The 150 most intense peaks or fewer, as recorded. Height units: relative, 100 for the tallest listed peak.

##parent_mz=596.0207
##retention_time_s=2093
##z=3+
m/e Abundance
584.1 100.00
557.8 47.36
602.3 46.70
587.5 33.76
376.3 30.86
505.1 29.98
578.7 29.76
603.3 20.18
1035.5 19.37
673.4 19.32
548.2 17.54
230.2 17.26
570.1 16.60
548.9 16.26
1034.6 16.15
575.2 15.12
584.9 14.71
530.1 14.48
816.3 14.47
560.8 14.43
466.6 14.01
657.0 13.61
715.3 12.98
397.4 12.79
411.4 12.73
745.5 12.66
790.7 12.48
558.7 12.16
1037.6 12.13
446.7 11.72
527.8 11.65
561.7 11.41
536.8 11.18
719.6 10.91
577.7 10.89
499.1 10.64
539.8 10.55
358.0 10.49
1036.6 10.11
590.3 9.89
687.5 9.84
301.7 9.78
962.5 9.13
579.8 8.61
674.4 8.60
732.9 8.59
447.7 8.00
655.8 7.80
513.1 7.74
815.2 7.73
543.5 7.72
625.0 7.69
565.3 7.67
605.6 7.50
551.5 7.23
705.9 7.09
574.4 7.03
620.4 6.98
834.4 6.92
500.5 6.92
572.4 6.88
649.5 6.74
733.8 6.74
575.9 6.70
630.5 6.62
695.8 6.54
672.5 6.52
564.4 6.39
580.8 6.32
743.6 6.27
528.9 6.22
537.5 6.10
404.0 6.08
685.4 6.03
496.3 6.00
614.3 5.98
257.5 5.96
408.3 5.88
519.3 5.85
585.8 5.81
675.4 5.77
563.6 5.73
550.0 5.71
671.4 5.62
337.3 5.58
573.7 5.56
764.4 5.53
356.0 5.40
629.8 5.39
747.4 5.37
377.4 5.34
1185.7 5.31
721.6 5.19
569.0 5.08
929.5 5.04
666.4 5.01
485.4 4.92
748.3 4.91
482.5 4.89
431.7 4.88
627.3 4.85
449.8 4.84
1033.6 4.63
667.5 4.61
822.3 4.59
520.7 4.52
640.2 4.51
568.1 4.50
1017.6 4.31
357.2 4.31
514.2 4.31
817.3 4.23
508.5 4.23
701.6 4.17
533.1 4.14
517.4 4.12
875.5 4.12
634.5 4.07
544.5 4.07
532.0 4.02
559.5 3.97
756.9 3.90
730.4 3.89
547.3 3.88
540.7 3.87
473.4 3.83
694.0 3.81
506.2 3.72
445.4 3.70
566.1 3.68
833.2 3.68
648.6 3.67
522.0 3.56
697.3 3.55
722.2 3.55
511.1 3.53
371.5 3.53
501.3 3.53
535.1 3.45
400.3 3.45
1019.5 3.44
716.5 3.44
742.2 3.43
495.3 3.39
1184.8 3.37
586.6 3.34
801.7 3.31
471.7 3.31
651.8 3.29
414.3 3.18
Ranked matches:
#1 K(tmt)AASQPTSLAPEK(tmt) (prob. 70%)
#2 something unlisted (prob. 30%)
Measured neutral mass: 1785.040 Da
Marked peaks:
- 301.7: y3^2
- 376.3: y1
- 377.4: y1+i
- 505.1: y2
- 506.2: y2+i
- 536.8: y8^2
- 557.8: b9^2
- 587.5: b4
- 590.3: prec-H2O^3
- 602.3: y3
- 603.3: y3+i
- 673.4: y4
- 674.4: y4+i
- 715.3: b5
- 716.5: b5+i
- 1184.8: b10

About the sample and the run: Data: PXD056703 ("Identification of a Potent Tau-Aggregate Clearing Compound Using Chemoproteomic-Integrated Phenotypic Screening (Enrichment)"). The sample originates from Homo sapiens. Sample details: strain: SH-SY5Y; material: cell lysate; extract: streptavidin enrichment of probe-labelled proteins. Digestion was done with trypsin. Fragmentation by CID; spectra measured on Orbitrap Fusion Lumos. MS2 resolution: low (0.5 m/z tolerance).